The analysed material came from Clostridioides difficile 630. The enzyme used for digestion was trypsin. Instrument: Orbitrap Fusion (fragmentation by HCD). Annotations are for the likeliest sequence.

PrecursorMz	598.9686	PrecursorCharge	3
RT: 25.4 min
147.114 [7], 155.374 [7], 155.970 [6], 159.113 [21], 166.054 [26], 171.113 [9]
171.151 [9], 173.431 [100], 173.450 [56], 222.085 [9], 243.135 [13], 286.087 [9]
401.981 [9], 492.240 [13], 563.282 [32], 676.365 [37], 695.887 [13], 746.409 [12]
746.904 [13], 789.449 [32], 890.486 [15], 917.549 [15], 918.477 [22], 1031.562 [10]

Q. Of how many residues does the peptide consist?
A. A total of 17 residues.

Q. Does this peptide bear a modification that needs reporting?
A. Yes, as follows: acetylation on the N-terminus and oxidation on M1.

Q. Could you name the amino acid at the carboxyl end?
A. Lysine (K).

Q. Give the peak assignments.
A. 147.114 y1 +K, 492.240 y5, 563.282 y6 +A, 676.365 y7 +I, 789.449 y8 +I, 917.549 y9 +K, 695.887 y14++, 746.409 y15++ +T, 286.087 b2-H2O, 746.904 y15++ isotope

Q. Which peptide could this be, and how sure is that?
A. (+42.01)-M(+15.99)NTSGSEIKIIAGNSSK (prob. 99%)

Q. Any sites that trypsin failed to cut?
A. The enzyme failed to cut after K9, giving a count of 1.